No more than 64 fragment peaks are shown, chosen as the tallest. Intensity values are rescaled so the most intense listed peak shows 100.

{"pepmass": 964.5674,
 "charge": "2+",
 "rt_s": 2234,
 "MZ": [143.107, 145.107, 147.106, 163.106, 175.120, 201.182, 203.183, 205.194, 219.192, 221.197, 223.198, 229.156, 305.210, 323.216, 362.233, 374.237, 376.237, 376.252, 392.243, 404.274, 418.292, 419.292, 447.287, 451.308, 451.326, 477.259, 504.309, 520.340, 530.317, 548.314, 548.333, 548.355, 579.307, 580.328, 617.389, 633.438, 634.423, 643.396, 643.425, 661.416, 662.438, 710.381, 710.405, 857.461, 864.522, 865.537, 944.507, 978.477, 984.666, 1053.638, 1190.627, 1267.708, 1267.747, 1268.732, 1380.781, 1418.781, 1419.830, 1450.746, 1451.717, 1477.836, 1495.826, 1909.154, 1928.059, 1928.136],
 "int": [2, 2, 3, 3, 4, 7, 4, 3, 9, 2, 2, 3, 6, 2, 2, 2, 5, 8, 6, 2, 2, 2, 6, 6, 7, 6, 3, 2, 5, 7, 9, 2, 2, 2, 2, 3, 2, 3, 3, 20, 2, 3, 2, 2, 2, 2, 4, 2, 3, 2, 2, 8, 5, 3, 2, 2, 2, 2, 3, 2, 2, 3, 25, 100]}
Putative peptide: [+304.2054]-AATLPLLSFSGDK[+304.2054] [almost certain]
Formula: C74[13C]14H146N20[15N]2O25
Error: -1.9 ppm
Matched intensity: 52%
Bonds covered: 8 of 12
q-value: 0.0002
Precursor neutral mass: 1927.120 Da
Fragment assignments: 1928.14 p | 661.42 b_4 | 548.33 b_3 | 1267.71 y_9 | 376.25 b_1 | 451.33 y_1 | 447.29 b_2 | 530.32 b_3-H2O | 944.51 y_6 | 643.40 b_4-H2O | 1477.84 b_12 | 710.41 y_4 | 419.29 a_2 | 520.34 a_3 | 857.46 y_5 | 1380.78 y_10

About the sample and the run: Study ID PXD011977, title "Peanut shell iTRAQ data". The specimen is from Arachis hypogaea. Sample conditions: run type: fraction series; material: shell; extract: high-pH reversed-phase peptide fraction; itraq channels: mixed treatment conditions. The digest was prepared with trypsin. These spectra were measured on TripleTOF 5600.